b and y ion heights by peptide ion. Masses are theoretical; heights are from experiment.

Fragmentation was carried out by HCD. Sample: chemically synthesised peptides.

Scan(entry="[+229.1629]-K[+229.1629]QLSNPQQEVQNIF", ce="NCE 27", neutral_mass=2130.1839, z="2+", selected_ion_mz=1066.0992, mass=np.array([279.170, 393.213, 521.272, 587.428, 620.340, 627.882, 691.911, 715.487, 756.433, 805.967, 828.571, 869.996, 877.441, 915.603, 927.018, 983.560, 1029.646, 1102.553, 1254.757, 1382.816, 1511.858, 1610.927]), I=np.array([20, 20, 80, 80, 10, 80, 210, 50, 730, 670, 70, 660, 10, 70, 1000, 800, 300, 60, 60, 40, 40, 30]), assignment=["y2", "y3", "y4", "b1", "y5", "b7^2", "b8^2", "b2", "b9^2", "b10^2", "b3", "b11^2", "y7", "b4", "b12^2", "b13^2", "b5", "y9", "b7", "b8", "b9", "b10"])

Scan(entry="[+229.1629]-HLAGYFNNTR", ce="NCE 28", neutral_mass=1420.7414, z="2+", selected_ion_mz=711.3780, mass=np.array([175.119, 276.167, 367.229, 480.313, 551.350, 573.798, 608.372, 624.322, 651.321, 771.435, 814.384, 871.406, 918.503, 942.443, 1032.546, 1055.527, 1146.589]), I=np.array([240, 70, 1000, 720, 410, 100, 80, 120, 80, 170, 100, 460, 150, 760, 60, 740, 80]), assignment=["y1", "y2", "b1", "b2", "b3", "b8^2", "b4", "b9^2", "y5", "b5", "y6", "y7", "b6", "y8", "b7", "y9", "b8"])

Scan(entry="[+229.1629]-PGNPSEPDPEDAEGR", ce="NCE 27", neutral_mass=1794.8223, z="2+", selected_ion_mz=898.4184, mass=np.array([175.119, 232.140, 384.244, 432.220, 498.287, 547.247, 682.372, 773.342, 811.415, 985.422, 1023.494, 1249.590, 1298.550, 1364.617, 1564.696]), I=np.array([20, 100, 20, 250, 180, 50, 20, 1000, 150, 70, 600, 20, 40, 50, 10]), assignment=["y1", "y2", "b2", "y4", "b3", "y5", "b5", "y7", "b6", "y9", "b8", "b10", "y12", "b11", "b13"])

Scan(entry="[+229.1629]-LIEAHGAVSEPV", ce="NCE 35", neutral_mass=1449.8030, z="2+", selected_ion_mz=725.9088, mass=np.array([118.086, 215.139, 343.254, 425.753, 456.338, 461.271, 510.806, 554.322, 585.381, 618.843, 656.418, 667.369, 793.477, 850.498, 921.536, 1020.604, 1107.636, 1236.679]), I=np.array([30, 630, 40, 950, 40, 1000, 280, 120, 150, 100, 240, 20, 100, 70, 90, 50, 20, 40]), assignment=["y1", "y2", "b1", "b6^2", "b2", "b7^2", "b8^2", "b9^2", "b3", "b10^2", "b4", "b11^2", "b5", "b6", "b7", "b8", "b9", "b10"])

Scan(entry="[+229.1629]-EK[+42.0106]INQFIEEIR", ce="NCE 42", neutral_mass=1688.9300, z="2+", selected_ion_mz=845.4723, mass=np.array([175.119, 288.203, 359.213, 417.246, 442.756, 516.290, 529.318, 546.288, 642.402, 659.372, 756.445, 806.441, 884.504, 934.499, 1031.572, 1048.542, 1161.626, 1331.732]), I=np.array([1000, 970, 650, 250, 210, 30, 860, 70, 280, 40, 240, 40, 240, 20, 80, 30, 30, 30]), assignment=["y1", "y2", "b1", "y3", "b5^2", "b6^2", "b2", "y4", "b3", "y5", "b4", "y6", "b5", "y7", "b6", "y8", "y9", "y10"])

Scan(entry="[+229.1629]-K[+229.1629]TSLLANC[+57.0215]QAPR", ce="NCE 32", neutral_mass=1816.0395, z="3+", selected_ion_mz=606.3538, mass=np.array([175.119, 272.172, 294.218, 343.209, 344.742, 388.258, 444.800, 471.267, 501.342, 536.860, 587.428, 593.882, 631.298, 673.897, 737.926, 745.341, 773.445, 816.378, 888.592, 929.462, 1001.676, 1042.546, 1129.578, 1230.626]), I=np.array([300, 320, 250, 170, 280, 870, 1000, 170, 880, 640, 60, 390, 210, 180, 110, 410, 120, 710, 100, 360, 70, 120, 90, 90]), assignment=["y1", "y2", "b1^2", "y3", "b2^2", "b3^2", "b4^2", "y4", "b5^2", "b6^2", "b1", "b7^2", "y5", "b8^2", "b9^2", "y6", "b10^2", "y7", "b4", "y8", "b5", "y9", "y10", "y11"])

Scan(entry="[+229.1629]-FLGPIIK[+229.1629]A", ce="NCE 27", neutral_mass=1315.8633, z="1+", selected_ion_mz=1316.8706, mass=np.array([377.239, 447.313, 490.323, 547.344, 560.397, 757.481, 770.534, 827.555, 870.565, 940.639, 1227.823]), I=np.array([50, 190, 140, 160, 220, 340, 320, 600, 690, 430, 1000]), assignment=["b1", "y2", "b2", "b3", "y3", "b5", "y5", "y6", "b6", "y7", "b7"])

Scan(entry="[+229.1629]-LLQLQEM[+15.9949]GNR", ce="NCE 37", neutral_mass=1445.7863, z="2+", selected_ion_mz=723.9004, mass=np.array([175.119, 289.162, 343.254, 346.183, 456.338, 493.219, 584.397, 697.481, 825.540, 863.404, 954.582, 991.463, 1104.547, 1272.682]), I=np.array([430, 50, 1000, 250, 610, 80, 900, 520, 470, 40, 460, 30, 60, 40]), assignment=["y1", "y2", "b1", "y3", "b2", "y4", "b3", "b4", "b5", "y7", "b6", "y8", "y9", "b9"])

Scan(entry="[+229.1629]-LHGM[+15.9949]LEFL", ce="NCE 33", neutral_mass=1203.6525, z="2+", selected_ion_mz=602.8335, mass=np.array([132.102, 279.170, 342.689, 343.254, 399.231, 463.752, 480.313, 537.286, 684.370, 797.454, 926.497]), I=np.array([40, 200, 780, 40, 450, 1000, 100, 110, 100, 40, 110]), assignment=["y1", "y2", "b4^2", "b1", "b5^2", "b6^2", "b2", "b7^2", "b4", "b5", "b6"])